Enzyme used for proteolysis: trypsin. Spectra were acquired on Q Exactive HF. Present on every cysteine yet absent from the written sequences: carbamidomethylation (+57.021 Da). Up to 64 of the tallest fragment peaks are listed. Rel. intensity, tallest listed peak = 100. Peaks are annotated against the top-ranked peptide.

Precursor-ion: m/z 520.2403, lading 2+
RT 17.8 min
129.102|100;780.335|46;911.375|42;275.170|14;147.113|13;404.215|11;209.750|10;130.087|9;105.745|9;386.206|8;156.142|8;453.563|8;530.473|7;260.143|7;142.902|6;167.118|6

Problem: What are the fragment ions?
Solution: 147.113 y_1; 275.170 y_3; 404.215 y_4; 780.335 y_8; 911.375 y_9; 260.143 b_2; 129.102 y_1-H2O; 130.087 y_1-NH3; 386.206 y_4-H2O

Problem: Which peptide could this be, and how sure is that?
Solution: KMSSSDEGAK
Match confidence: 99%